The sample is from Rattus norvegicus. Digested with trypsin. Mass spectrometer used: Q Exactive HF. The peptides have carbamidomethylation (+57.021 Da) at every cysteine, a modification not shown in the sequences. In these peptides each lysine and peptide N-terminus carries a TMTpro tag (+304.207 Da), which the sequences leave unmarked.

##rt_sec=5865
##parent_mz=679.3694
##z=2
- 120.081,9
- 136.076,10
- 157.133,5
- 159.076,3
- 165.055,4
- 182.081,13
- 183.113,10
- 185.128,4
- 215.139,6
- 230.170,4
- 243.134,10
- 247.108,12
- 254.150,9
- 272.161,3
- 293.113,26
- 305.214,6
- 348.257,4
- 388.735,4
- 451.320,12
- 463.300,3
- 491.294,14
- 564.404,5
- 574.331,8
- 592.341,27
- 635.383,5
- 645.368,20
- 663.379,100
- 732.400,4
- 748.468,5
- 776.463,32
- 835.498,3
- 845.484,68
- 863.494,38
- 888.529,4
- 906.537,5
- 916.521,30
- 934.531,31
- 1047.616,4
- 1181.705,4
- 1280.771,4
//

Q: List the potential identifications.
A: WTAISALEY [very high, 99%]

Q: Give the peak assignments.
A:
immonium Y	136.076
internal AI-CO	157.133
internal SA	159.076
y1	182.081
internal AI	185.128
internal LE-CO	215.139
internal LE	243.134
internal AIS-H2O	254.150
internal AIS	272.161
y2-H2O	293.113
tag ion	305.214
a1	463.300
b1	491.294
b2-H2O	574.331
b2	592.341
a3	635.383
b3-H2O	645.368
b3	663.379
a4	748.468
b4	776.463
a5	835.498
b5-H2O	845.484
b5	863.494
a6	906.537
b6-H2O	916.521
b6	934.531
b7	1047.616